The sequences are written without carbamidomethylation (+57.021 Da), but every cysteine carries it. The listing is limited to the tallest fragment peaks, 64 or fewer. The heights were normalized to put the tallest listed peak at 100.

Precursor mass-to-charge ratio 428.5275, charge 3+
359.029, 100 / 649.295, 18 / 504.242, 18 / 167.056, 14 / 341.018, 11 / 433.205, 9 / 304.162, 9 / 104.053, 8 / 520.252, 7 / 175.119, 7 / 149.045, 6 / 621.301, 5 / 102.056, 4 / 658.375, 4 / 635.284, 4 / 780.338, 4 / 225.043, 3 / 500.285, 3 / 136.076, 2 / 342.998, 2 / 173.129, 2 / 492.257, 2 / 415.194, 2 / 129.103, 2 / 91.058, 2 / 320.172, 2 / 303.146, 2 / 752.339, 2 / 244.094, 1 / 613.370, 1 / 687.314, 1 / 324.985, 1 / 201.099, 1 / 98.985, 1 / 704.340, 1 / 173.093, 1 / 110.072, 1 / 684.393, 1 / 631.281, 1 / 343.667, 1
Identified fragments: [(102.056, "immonium E"), (104.053, "immonium M"), (136.076, "immonium Y"), (175.119, "y1"), (303.146, "b2-NH3"), (304.162, "y2"), (320.172, "b2"), (415.194, "y3-H2O"), (433.205, "y3"), (492.257, "a4"), (504.242, "y4"), (520.252, "b4"), (621.301, "a5"), (631.281, "b5-H2O"), (635.284, "y5"), (649.295, "b5"), (752.339, "a6"), (780.338, "b6")]
Possible sequences:
1) YRAEEMAEER - 99%
Modified residues: none
Chemical formula: C52H82N16O20S
Calculated mass: 1282.5612 Da
Cleavages seen: 7 of 9
Protein match: ATP-dependent protease ATPase subunit HslU (hslU, A0A144L5S5)
Position in protein: 121-130
Neutral mass: 1282.561 Da
Residues the ladder does not order: Y1-R2, A3-E4

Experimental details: The sample was obtained from Enterobacter cloacae. The sample: strain: ATCC 23355; material: cell lysate; extract: streptavidin enrichment of click-labelled proteins. Digested with trypsin. The experiment used Q Exactive Plus as its mass spectrometer. Processing: isotope clusters collapsed and converted to charge 1; other peaks left as measured.